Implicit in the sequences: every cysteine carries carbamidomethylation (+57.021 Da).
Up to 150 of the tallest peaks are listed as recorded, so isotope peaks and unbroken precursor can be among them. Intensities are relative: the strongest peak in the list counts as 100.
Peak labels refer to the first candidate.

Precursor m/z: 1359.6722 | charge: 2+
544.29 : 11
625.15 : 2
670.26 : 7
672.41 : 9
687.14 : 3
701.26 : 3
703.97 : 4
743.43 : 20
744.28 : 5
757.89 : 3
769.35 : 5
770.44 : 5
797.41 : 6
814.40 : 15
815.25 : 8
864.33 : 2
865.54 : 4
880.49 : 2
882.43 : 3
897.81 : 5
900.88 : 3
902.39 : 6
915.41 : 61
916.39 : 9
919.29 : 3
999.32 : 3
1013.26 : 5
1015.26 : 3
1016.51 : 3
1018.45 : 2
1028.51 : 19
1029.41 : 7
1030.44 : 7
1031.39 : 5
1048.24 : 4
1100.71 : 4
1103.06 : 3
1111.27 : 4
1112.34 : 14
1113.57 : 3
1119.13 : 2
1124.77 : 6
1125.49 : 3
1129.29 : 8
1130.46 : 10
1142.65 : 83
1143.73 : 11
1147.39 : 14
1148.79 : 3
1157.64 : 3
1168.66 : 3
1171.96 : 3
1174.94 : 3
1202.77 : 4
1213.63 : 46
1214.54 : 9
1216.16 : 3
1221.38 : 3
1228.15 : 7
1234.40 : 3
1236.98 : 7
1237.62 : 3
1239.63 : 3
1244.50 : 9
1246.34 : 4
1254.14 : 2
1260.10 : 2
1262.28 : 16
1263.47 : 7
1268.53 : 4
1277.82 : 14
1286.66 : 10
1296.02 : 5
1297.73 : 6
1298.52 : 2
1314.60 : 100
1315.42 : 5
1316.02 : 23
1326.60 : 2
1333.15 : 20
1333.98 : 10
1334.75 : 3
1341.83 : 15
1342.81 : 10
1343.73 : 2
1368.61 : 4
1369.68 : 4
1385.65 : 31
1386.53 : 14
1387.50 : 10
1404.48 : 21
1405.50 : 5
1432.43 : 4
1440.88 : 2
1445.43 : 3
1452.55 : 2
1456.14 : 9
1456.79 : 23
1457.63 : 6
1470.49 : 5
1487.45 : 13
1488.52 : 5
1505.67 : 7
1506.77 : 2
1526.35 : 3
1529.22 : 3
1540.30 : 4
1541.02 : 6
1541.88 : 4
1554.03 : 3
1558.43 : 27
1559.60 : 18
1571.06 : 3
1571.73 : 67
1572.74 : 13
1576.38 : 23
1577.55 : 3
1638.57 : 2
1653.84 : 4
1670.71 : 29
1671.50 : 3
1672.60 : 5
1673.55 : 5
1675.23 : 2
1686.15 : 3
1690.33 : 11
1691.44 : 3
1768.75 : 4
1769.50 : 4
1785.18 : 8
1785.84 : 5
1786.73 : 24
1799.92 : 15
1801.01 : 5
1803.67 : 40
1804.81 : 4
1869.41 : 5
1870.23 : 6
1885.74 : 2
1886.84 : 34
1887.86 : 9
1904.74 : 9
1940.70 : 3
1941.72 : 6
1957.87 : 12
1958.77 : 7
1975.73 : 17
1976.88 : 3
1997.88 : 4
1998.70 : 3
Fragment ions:
544.29 → y5
672.41 → y6
687.14 → b6-NH3
743.43 → y7
744.28 → y7 isotope
814.40 → y8
915.41 → y9
916.39 → y9 isotope
919.29 → b8
1028.51 → y10
1029.41 → y10 isotope
1048.24 → b9
1125.49 → y11-NH3
1129.29 → b10-H2O
1130.46 → b10-NH3
1142.65 → y11
1143.73 → y11 isotope
1147.39 → b10
1213.63 → y12
1214.54 → y12 isotope
1234.40 → a11
1244.50 → b11-H2O
1262.28 → b11
1263.47 → b11 isotope
1314.60 → y13
1368.61 → y14-NH3
1369.68 → y14-NH3 isotope
1385.65 → y14
1386.53 → y14 isotope
1404.48 → b13
1405.50 → b13 isotope
1456.79 → y15
1457.63 → y15 isotope
1487.45 → b14-H2O
1505.67 → b14
1506.77 → b14 isotope
1571.73 → y16
1572.74 → y16 isotope
1670.71 → y17
1672.60 → b16-H2O
1786.73 → b17-NH3
1799.92 → y18
1801.01 → y18 isotope
1803.67 → b17
1804.81 → b17 isotope
1886.84 → y19
1887.86 → y19 isotope
1904.74 → b18
1975.73 → b19
1976.88 → b19 isotope
1997.88 → y20-NH3
1998.70 → y20-NH3 isotope
Suggested sequence: MTEDNLQSEVDAATANITAAQANLVK - 0.99
Modified residues: none; Molecular formula: C112H188N32O44S; Calculated monoisotopic mass: 2717.3178 Da; Precursor mass error: +4.4 ppm; Matched intensity: 62%; Bonds covered: 15 of 25; Protein's organism: Acetobacterium wieringae; Neutral mass: 2717.330 Da

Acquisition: Species in the dataset: Acetobacterium wieringae and Anaerotignum neopropionicum DSM 3847. Experimental condition: strain: Acetobacterium wieringae strain JM + Anaerotignum neopropionicum DSM 3847; material: cell pellet; treatment: carbon monoxide with 20 mM acetate; medium: basal medium with 1 mM formate, 0.1 g/L yeast extract, 20 mM acetate, CO/N2/CO2 (50:30:20) headspace; time: day 4; extract: SDS lysate, in-gel trypsin digest; fraction: gel slice 1. Proteolysis: trypsin. MS/MS on LTQ Orbitrap, fragmentation by CID. MS2 resolution: low (0.5 m/z tolerance).